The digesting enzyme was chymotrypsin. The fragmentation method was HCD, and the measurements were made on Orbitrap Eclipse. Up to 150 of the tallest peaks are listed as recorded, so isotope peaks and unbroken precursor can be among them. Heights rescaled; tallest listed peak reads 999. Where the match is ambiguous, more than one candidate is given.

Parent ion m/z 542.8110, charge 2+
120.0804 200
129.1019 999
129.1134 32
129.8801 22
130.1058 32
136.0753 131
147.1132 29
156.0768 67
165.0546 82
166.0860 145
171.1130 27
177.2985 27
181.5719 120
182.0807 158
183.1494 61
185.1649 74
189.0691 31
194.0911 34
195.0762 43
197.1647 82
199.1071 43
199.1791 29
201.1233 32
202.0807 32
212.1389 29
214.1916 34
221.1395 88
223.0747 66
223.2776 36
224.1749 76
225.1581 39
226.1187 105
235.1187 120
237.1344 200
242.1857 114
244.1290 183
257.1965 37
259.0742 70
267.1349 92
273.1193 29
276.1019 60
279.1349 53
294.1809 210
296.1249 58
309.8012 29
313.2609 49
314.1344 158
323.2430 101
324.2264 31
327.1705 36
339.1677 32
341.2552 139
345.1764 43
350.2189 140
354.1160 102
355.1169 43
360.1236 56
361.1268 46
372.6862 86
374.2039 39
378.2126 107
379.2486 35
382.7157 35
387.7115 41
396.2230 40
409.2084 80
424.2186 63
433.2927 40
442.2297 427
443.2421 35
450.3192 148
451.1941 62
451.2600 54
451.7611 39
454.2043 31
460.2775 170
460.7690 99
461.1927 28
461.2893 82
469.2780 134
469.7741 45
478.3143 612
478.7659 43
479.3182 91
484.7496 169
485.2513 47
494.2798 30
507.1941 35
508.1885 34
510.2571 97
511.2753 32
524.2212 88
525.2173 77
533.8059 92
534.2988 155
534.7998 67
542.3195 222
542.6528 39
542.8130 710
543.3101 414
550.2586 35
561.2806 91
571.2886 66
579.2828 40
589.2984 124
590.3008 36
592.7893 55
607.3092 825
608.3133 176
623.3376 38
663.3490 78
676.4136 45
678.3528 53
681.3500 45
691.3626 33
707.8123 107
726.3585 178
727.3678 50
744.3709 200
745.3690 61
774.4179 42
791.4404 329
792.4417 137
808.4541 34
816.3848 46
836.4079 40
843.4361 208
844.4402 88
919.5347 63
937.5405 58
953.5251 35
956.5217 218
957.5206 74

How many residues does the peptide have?
9 residues.

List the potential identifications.
KLVHPTDKF
Match probability: 99%
Runners-up: n/a

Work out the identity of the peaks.
imm F: 120.0804
y1: 166.0860
internal PT-CO: 171.1130
internal PT: 199.1071
a2: 214.1916
b2-H2O: 224.1749
b2-NH3: 225.1581
internal HP: 235.1187
internal VH: 237.1344
b2: 242.1857
internal DK: 244.1290
y2: 294.1809
internal PTD-H2O: 296.1249
a3: 313.2609
internal PTD: 314.1344
b3-H2O: 323.2430
b3-NH3: 324.2264
b3: 341.2552
internal TDK: 345.1764
internal LVH: 350.2189
y6^2: 372.6862
b7-NH3^2: 387.7115
b7^2: 396.2230
y3: 409.2084
internal PTDK: 442.2297
a4: 450.3192
internal HPTD: 451.1941
b8^2: 460.2775
b4-NH3: 461.2893
b4: 478.3143
y8^2: 478.7659
b4 isotope: 479.3182
y4: 510.2571
parent-H2O^2: 533.8059
parent-NH3^2: 534.2988
parent-NH3^2 isotope: 534.7998
parent^2: 542.8130
parent^2 isotope: 543.3101
y5-H2O: 589.2984
y5-H2O isotope: 590.3008
y5: 607.3092
y5 isotope: 608.3133
b6: 676.4136
y6-H2O: 726.3585
y6-H2O isotope: 727.3678
y6: 744.3709
y6 isotope: 745.3690
b7-NH3: 774.4179
b7: 791.4404
b7 isotope: 792.4417
y7: 843.4361
y7 isotope: 844.4402
b8: 919.5347
y8: 956.5217
y8 isotope: 957.5206

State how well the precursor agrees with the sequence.
By calculation the m/z is 542.8111, which means an error of -0.2 ppm.

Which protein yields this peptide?
Cytoplasmic FMR1-interacting protein 2 (CYFIP2, Q96F07), residues 414 to 422.

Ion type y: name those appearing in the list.
y1, y2, y3, y4, y5, y6, y7 and y8.

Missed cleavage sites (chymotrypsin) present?
1, namely after L2.